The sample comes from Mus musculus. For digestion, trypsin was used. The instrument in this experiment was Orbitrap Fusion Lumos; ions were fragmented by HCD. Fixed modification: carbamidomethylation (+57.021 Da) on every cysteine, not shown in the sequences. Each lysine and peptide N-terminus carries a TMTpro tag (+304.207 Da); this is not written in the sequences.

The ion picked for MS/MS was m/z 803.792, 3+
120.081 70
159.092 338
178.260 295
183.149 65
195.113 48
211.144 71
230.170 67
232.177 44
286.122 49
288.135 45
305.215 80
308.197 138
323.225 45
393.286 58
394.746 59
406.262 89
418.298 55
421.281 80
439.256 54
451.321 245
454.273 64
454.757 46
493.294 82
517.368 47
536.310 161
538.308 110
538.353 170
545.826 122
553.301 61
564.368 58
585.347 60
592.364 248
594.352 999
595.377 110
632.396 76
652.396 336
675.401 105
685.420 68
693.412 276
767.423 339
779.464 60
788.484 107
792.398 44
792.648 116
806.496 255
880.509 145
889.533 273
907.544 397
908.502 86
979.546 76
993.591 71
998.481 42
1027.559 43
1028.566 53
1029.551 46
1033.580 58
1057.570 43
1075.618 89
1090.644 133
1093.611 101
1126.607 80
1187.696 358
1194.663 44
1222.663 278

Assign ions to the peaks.
594.352 = y9++; 907.544 = b6; 1187.696 = y9; 767.423 = y5; 159.092 = imm(W); 652.396 = y4; 1222.663 = b8; 693.412 = b4; 889.533 = b6-H2O; 806.496 = b5; 592.364 = b3; 451.321 = y1; 538.353 = y2; 536.310 = internal PPLLD; 880.509 = y6; 308.197 = internal PPL; 1090.644 = y8; 545.826 = y8++; 595.377 = y3; 788.484 = b5-H2O; 675.401 = b4-H2O; 406.262 = b1; 1075.618 = b7-H2O; 493.294 = b2; 421.281 = internal PPLL; 305.215 = intact tag; 211.144 = internal PL; 993.591 = y7; 183.149 = internal PL-CO; 553.301 = internal PLLDGG; 585.347 = y9-H2O++; 564.368 = a3; 439.256 = internal PLLD; 195.113 = internal PP; 288.135 = internal TW

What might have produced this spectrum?
TSVTLTWEPPLLDGGSK
Confidence: 0.99

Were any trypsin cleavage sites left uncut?
Zero.

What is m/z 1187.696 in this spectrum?
The signal at m/z 1187.696 is annotated y9: the last 9 residues (PPLLDGGSK), charge 1+.